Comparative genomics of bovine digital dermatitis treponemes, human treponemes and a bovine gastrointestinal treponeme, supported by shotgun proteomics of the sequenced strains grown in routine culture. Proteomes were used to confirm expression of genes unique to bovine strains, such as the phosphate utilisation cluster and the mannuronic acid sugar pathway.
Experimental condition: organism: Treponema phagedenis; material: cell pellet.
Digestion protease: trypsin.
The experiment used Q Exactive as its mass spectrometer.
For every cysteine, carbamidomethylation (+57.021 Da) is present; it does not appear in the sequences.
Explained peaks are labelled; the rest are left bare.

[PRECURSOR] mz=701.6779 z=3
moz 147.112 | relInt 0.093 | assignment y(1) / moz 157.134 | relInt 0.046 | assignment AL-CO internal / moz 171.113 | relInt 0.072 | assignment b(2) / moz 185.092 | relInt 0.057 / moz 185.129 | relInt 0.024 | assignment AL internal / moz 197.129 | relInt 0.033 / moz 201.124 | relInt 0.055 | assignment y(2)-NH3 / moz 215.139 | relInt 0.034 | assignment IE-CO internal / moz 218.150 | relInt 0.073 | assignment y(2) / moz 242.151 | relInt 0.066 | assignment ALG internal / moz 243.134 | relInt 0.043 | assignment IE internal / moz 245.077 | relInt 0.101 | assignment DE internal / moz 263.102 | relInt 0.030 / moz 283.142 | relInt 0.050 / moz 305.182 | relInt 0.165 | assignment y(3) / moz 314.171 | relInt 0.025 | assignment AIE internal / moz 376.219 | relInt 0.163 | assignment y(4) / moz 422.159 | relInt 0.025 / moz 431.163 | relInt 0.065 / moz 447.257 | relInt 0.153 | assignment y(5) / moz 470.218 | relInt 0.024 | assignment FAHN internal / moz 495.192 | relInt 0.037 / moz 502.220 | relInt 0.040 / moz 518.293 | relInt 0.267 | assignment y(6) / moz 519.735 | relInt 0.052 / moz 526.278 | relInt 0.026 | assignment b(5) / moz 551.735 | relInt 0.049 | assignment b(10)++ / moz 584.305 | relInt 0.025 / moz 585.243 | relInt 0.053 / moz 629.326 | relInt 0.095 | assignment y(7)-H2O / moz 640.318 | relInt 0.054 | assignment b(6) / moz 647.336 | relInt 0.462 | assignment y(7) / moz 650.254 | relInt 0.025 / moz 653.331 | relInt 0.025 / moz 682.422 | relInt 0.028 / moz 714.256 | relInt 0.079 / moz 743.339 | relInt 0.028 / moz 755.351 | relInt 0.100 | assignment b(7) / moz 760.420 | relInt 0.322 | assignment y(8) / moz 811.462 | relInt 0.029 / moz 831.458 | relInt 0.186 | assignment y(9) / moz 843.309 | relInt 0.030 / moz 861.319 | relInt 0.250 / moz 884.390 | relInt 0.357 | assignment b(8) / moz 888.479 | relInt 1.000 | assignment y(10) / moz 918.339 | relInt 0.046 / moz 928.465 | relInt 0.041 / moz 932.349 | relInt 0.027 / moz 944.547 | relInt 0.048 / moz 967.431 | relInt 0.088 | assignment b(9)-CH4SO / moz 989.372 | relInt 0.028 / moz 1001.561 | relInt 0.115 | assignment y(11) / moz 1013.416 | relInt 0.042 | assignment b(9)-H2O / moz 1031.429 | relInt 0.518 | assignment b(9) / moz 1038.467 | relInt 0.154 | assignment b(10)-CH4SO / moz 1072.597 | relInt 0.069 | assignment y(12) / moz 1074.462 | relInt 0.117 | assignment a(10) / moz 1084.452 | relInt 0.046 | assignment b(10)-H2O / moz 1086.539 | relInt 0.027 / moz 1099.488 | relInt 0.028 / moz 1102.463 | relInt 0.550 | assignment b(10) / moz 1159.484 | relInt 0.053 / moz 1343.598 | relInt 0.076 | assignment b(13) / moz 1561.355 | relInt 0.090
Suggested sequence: GIFAHNDEM[Oxidation]ALGAIEAAASAK (confident, 99%)
Formula: C90H143N25O31S
Calculated mass: 2102.0103 Da
Mass error: +0.8 ppm
Explained intensity: 81%
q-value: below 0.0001
Measured neutral mass: 2102.012 Da